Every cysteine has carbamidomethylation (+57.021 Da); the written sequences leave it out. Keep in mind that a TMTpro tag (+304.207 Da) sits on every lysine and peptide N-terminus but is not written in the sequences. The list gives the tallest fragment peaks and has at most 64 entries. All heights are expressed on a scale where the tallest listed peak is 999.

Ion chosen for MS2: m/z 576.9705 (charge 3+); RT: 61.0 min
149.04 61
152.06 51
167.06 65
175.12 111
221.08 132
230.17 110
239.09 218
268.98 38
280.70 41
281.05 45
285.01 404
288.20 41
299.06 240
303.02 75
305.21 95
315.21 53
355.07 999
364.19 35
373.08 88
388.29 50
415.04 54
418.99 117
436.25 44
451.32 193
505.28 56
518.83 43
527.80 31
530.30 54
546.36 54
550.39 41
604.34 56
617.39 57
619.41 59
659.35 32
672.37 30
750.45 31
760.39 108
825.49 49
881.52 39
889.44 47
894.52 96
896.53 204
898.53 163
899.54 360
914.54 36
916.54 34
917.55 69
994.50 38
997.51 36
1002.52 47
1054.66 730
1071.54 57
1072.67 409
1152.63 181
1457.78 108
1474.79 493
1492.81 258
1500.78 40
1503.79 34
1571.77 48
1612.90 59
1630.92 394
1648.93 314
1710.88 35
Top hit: VRS[Phospho]LETENAGLR
How sure: 90%
Theoretical neutral mass: 1727.8892 Da
Bond coverage: 8 of 11
Species: Mus musculus
Observed mass: 1727.890 Da
Order taken from the database: V1-R2, N8-G10
Ions assigned:
y_1 175.12
y_2 288.20
y_5 530.30
y_6 659.35
y_7 760.39
y_8 889.44
y_9 1002.52
b_2++ 280.70
b_3++ 364.19
y_10-H3PO4 1071.54
b_3-H3PO4++ 315.21
b_10-H3PO4++ 672.37
tag ion 305.21

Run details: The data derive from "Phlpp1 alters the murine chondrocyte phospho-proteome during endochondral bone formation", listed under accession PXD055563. The origin of the sample is Mus musculus. Conditions of this sample: material: chondrocytes; extract: phosphopeptide enriched (Fe-NTA); fraction: 02. Digestion was done with trypsin. Acquisition instrument: Orbitrap Fusion Lumos.